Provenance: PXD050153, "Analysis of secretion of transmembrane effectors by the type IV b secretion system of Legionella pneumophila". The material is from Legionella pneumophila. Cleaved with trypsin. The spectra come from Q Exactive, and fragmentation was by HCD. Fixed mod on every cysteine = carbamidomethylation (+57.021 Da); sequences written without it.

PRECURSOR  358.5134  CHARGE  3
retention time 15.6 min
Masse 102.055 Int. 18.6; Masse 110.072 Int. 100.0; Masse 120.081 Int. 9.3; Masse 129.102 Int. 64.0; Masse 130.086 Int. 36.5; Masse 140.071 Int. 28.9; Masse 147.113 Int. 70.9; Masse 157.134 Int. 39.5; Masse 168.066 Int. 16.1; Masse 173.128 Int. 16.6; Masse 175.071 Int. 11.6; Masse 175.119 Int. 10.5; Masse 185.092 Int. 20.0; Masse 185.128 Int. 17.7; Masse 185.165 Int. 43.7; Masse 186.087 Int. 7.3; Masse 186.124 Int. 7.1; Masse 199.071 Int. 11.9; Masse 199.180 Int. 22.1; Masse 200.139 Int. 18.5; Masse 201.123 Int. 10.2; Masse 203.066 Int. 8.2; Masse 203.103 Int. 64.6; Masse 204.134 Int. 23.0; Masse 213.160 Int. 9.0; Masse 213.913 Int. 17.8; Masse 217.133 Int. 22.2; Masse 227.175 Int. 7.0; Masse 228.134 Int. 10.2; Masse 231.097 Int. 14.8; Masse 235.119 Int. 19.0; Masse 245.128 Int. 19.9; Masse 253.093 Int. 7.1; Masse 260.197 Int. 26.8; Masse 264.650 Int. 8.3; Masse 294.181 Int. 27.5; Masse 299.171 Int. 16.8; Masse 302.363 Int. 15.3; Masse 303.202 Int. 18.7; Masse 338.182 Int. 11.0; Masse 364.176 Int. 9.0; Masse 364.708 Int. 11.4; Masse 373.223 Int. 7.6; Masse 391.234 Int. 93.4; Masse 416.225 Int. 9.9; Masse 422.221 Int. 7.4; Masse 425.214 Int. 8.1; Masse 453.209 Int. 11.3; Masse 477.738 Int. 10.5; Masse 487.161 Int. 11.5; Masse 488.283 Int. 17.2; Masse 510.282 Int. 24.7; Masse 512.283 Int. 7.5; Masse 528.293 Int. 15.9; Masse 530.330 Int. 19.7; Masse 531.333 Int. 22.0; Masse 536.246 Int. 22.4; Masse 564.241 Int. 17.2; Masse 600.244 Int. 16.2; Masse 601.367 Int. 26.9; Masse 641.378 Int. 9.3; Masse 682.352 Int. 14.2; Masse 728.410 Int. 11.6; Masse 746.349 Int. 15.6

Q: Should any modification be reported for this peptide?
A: No, there is none to report.

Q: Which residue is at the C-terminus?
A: Lysine, K.

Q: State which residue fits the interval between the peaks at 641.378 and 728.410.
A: The distance between the peaks is 87.032, which fits the residue mass of serine (S), 87.032.

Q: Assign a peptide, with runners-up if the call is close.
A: TEDSLHPFK - 0.99

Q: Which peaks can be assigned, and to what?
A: 147.113 -> y(1), 294.181 -> y(2), 391.234 -> y(3), 528.293 -> y(4), 264.650 -> y(4)++, 641.378 -> y(5), 728.410 -> y(6), 364.708 -> y(6)++, 422.221 -> y(7)++, 231.097 -> b(2), 129.102 -> y(1)-H2O, 130.086 -> y(1)-NH3, 373.223 -> y(3)-H2O, 510.282 -> y(4)-H2O, 477.738 -> y(8)-H2O++, 203.103 -> a(2), 338.182 -> internal SLH, 453.209 -> internal DSLH, 102.055 -> imm(E), 110.072 -> imm(H), 120.081 -> imm(F)

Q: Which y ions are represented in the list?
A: y1, y2, y3, y4, y5, y6 and y7.

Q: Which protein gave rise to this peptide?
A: Decaprenyl-phosphate phosphoribosyltransferase (I8Y58_000428, A0AAN5KP20), residues 75 to 83 (not unique: other genes encoding it, 4).